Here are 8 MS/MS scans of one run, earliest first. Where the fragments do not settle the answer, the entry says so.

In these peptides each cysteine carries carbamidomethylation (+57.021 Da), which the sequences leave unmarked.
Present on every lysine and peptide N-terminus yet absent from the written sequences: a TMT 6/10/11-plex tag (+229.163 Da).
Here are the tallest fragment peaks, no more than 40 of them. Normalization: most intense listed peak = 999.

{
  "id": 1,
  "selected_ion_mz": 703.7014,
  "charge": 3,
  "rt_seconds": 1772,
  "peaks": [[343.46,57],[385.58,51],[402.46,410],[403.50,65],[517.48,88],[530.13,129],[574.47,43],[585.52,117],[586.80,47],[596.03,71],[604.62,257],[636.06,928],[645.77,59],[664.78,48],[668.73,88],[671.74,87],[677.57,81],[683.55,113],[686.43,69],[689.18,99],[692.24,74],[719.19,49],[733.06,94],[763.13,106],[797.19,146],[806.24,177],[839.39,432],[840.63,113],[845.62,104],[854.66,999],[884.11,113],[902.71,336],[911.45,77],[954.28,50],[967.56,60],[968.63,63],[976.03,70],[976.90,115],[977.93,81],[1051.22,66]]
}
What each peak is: 402.46 is y3, 517.48 is y4, 839.39 is y7, 604.62 is y10^2+, 763.13 is y13^2+, 884.11 is y15^2+, 343.46 is b1, 585.52 is b3, 902.71 is b6, 530.13 is b7^2+, 636.06 is b9^2+, 664.78 is b10^2+, 733.06 is b11^2+, 797.19 is b12^2+, 854.66 is b13^2+, 845.62 is b13-H2O^2+, 403.50 is y3 M+1
Ranked matches:
- LLETTDRPDGHQN[Deamidated]NLR - 0.95
Mods: deamidation on N13 | Calculated monoisotopic mass: 2108.0813 Da | Protein: Importin subunit beta-1 (KPNB1, Q14974) | Species: Homo sapiens

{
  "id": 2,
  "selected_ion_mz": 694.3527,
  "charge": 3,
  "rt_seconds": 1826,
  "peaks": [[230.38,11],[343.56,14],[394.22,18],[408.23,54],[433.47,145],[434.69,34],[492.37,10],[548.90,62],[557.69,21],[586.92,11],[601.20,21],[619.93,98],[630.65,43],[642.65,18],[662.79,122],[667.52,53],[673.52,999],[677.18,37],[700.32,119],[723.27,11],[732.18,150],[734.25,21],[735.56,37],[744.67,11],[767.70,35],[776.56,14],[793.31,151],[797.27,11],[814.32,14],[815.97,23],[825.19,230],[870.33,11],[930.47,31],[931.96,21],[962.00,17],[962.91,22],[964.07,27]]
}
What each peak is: 433.47 is y2, 734.25 is y5, 557.69 is b8^2+, 732.18 is b11^2+, 767.70 is b12^2+, 825.19 is b13^2+, 667.52 is b4-H2O, 815.97 is b13-H2O^2+
Ranked matches:
- LGREEPAMSM[Oxidation]DAN[Deamidated]GK - 0.25
- LGREEPAM[Oxidation]SMDAN[Deamidated]GK - 0.15
The site of the modification is ambiguous.

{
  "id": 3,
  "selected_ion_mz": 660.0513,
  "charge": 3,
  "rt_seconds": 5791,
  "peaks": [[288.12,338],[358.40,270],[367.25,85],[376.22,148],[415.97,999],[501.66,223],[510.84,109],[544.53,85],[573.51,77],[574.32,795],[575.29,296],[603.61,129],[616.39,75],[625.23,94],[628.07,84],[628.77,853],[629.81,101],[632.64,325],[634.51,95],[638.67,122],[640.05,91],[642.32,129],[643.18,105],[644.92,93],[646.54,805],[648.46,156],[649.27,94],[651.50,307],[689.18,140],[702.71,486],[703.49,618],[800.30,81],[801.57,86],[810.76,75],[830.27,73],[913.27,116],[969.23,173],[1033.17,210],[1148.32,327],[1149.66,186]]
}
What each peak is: 376.22 is y1, 574.32 is y3, 288.12 is y3^2+, 632.64 is y10^2+, 358.40 is b4^2+, 830.27 is b5, 415.97 is b5^2+, 544.53 is b8^2+, 646.54 is b10^2+, 702.71 is b11^2+, 575.29 is y3 M+1
Ranked matches:
- TRLDN[Deamidated]GVTGFIPTK - 0.55

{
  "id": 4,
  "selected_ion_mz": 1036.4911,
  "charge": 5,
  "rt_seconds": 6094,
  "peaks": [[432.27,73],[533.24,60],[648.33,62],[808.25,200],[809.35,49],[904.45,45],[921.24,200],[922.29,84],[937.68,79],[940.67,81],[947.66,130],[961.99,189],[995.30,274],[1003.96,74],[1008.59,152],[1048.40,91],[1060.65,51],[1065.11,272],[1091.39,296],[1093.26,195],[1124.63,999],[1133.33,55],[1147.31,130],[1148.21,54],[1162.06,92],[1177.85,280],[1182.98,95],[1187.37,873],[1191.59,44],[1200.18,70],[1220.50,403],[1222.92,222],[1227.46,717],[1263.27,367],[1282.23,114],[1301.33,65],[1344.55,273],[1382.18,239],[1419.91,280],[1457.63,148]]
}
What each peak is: 432.27 is y3, 533.24 is y4, 648.33 is y5, 808.25 is y6, 921.24 is y7, 1147.31 is y9, 937.68 is b11^2+, 940.67 is b19^3+, 1048.40 is b21^3+, 1091.39 is b22^3+, 1124.63 is b23^3+, 1177.85 is b24^3+, 1263.27 is b26^3+, 1282.23 is b27^3+, 1220.50 is b25^3+ or b16^2+, 809.35 is y6 M+1, 922.29 is y7 M+1, 1148.21 is y9 M+1
Ranked matches:
- KKGEEEVTAVDGYETDHQDYCEVCQQGGEIILCDTCPR via the M+2 peak - 0.85
Mods: only the fixed ones | Calculated monoisotopic mass: 5175.4138 Da | Protein: Chromodomain-helicase-DNA-binding protein 4 (CHD4, Q14839) | Species: Homo sapiens

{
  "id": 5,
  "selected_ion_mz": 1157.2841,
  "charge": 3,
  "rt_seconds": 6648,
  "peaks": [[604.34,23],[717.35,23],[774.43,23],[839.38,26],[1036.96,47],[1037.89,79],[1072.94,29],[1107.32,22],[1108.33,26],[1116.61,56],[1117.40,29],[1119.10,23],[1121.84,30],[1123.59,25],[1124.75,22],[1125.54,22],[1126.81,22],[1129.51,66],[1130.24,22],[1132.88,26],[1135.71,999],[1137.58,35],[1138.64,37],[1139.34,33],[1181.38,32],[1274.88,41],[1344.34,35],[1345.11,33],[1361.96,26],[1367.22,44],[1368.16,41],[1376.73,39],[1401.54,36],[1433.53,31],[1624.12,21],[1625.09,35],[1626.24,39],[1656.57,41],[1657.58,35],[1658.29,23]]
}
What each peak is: 604.34 is b4, 717.35 is b5, 774.43 is b6, 1376.73 is b12-H2O
Ranked matches:
- TSSVLGM[Oxidation]SVESAPAVEEEKGEELEQK via the M+3 peak - 0.55
- TSSVLGM[Oxidation]SVESAPAVEEEKGEELEQ[Deamidated]K via the M+2 peak - 0.20
The 1 Da shift has two readings: isotope or deamidation.

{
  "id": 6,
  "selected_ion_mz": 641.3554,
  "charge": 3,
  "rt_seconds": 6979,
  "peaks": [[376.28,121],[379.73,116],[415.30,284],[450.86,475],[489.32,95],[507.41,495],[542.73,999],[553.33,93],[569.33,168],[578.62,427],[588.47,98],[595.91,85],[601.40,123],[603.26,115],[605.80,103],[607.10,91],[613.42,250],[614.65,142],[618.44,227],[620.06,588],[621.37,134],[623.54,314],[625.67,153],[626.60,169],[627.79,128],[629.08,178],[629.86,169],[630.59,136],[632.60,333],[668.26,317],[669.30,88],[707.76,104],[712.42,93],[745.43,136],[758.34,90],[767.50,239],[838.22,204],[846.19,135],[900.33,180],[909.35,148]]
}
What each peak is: 553.33 is y5, 668.26 is y6, 909.35 is y9, 618.44 is y13^2+, 900.33 is b7, 507.41 is b8^2+, 542.73 is b9^2+, 578.62 is b10^2+, 846.19 is b15^2+, 569.33 is b10-H2O^2+, 669.30 is y6 M+1
Ranked matches:
- CPSIAAAIAAVN[Deamidated]ALHGR - 0.95
Mods: deamidation on N12 | Calculated monoisotopic mass: 1921.0407 Da | Protein: RNA-binding protein 39 (RBM39, Q14498) | Species: Homo sapiens

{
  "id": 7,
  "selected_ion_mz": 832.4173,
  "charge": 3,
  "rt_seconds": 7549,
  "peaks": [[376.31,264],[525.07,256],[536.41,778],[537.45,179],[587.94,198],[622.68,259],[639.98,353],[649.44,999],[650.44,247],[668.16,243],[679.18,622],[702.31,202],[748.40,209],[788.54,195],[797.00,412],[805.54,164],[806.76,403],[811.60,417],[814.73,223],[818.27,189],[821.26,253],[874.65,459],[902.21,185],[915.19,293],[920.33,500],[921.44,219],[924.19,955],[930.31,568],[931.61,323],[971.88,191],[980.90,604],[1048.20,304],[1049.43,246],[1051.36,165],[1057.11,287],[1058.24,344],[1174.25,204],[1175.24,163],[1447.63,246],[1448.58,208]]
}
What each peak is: 376.31 is y1, 536.41 is y2, 649.44 is y3, 748.40 is y4, 805.54 is y5, 920.33 is y6, 525.07 is y7^2+, 702.31 is b4, 930.31 is b6, 587.94 is b8^2+, 668.16 is b9^2+, 1447.63 is b10, 788.54 is b11^2+, 874.65 is b13^2+, 924.19 is b14^2+, 980.90 is b15^2+, 915.19 is b14-H2O^2+, 1051.36 is b16-H2O^2+, 537.45 is y2 M+1, 650.44 is y3 M+1, 921.44 is y6 M+1, 1448.58 is b10 M+1
Ranked matches:
- QACIDIDECIQN[Deamidated]GVLCK - 0.95
Mods: deamidation on N12 | Calculated monoisotopic mass: 2494.2272 Da | Protein: Fibrillin-2 (FBN2, P35556) | Species: Homo sapiens

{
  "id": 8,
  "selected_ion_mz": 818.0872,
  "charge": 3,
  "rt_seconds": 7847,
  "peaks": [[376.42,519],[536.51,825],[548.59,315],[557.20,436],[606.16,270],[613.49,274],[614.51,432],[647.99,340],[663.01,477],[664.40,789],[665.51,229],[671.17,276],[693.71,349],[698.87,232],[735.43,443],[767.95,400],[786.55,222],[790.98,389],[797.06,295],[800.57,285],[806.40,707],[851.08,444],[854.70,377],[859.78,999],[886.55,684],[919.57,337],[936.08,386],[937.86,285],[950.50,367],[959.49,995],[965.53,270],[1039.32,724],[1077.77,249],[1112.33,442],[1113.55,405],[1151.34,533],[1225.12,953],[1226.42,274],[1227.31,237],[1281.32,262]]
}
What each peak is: 376.42 is y1, 536.51 is y2, 664.40 is y3, 735.43 is y4, 614.51 is y8^2+, 671.17 is y9^2+, 557.20 is b8^2+, 613.49 is b9^2+, 693.71 is b10^2+, 859.78 is b13^2+, 1039.32 is b16^2+, 965.53 is b7-H2O
Ranked matches:
- IINLENGELCMNSAQCK - 0.90
Mods: only the fixed ones | Calculated monoisotopic mass: 2451.2326 Da | Protein: Colipase (CLPS, P04118) | Species: Homo sapiens | Termini: one end was not made by the enzyme

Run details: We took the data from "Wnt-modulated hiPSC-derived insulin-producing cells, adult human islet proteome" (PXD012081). The sample was prepared from Homo sapiens. Experimental condition: run type: fraction series; material: hiPSC-derived pancreatic endocrine cells and adult pancreatic islets (mixed in TMT pool); extract: basic pH reversed-phase peptide fraction. Proteolysis was carried out with trypsin. The spectra come from Orbitrap Fusion, and fragmentation was by CID. Fragment masses are of low resolution, good to about 0.5 m/z.